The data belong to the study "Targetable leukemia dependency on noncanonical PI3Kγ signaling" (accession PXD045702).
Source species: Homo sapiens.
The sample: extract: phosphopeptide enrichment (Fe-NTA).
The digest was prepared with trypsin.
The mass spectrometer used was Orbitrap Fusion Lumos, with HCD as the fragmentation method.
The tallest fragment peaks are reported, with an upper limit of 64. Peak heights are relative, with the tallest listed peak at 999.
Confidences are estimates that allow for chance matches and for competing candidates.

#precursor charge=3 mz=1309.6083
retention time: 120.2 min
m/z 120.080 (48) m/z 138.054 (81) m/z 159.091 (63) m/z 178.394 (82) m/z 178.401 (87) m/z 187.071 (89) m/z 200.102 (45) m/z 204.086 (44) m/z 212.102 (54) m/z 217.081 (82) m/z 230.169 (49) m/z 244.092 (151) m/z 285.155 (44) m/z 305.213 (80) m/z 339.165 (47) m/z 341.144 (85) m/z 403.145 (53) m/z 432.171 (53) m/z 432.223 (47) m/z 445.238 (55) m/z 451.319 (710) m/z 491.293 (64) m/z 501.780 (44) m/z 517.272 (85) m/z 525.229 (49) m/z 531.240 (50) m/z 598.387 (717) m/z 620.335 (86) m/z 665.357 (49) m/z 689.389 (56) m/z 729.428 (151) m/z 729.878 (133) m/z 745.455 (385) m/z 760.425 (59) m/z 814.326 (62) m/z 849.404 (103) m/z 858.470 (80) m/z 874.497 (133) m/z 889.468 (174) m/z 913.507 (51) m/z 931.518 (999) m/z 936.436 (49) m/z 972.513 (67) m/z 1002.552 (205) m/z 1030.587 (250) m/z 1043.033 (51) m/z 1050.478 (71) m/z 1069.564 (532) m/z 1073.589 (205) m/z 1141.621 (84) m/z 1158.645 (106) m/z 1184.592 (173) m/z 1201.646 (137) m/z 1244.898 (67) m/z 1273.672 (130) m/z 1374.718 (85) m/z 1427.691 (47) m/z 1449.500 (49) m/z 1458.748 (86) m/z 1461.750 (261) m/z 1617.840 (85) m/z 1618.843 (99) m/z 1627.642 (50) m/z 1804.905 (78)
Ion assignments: y1 +K[TMTpro] at 451.319; y2 +F at 598.387; y3 +F at 745.455; y4 +E at 874.497; y5 +G at 931.518; y6 +V at 1030.587; y7 +Q at 1158.645; y8 +D at 1273.672; y9 +T at 1374.718; y10 +S at 1461.750; y12 +GV at 1617.840; b2 +TD at 217.081; b4 +AD at 403.145; y5-H2O at 913.507; y7-NH3 at 1141.621; y17-NH3^2 at 1043.033; int. DA at 187.071; int. DQ at 244.092; int. VQG at 285.155; int. STDQ at 432.171; int. FVQG at 432.223; Imm-F at 120.080; cleaved tag at 305.213; y12+i at 1618.843
Best match: TDADSESDNSDNNTIFVQGLGEGVSTDQVGEFFK[TMTpro] [0.90]
Modifications: a TMTpro tag on K34
Chemical formula: C160[13C]7H253N41[15N]2O66
Share of listed intensity explained: 56%
Bond coverage: 13 of 33
Protein match: TATA-binding protein-associated factor 2N (TAF15, Q92804)
Protein positions: 222-255
Neutral mass: 3925.803 Da
Order taken from the database: T1-D2, A3-D4, S5-E22, G23-V24